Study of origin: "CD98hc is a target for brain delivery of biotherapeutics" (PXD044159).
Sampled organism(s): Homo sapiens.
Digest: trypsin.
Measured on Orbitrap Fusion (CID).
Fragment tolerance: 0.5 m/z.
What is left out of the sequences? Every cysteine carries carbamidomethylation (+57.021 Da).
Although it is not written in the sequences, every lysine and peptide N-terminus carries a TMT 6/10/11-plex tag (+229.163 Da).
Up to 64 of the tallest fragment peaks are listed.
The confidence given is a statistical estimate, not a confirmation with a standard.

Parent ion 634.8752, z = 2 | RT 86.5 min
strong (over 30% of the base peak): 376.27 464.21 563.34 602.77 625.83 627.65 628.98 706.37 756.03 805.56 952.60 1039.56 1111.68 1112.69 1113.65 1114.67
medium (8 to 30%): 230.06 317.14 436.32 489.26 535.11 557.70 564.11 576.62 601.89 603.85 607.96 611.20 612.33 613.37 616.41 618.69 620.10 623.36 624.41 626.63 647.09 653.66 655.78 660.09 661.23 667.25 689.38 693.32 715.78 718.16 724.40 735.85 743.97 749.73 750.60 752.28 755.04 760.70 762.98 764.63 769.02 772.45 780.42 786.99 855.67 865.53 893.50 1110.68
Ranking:
1) SFVGCIK [0.50]
2) SFVGCLK [0.50]
Precursor neutral mass: 1267.736 Da
Explained peaks (best match):
b1: 317.14
y1: 376.27
a2: 436.32
b2: 464.21
y2: 489.26
b3: 563.34
p-18^2: 625.83
y4-17: 689.38
y4: 706.37
b5: 780.42
y5: 805.56
a6: 865.53
b6: 893.50
y6: 952.60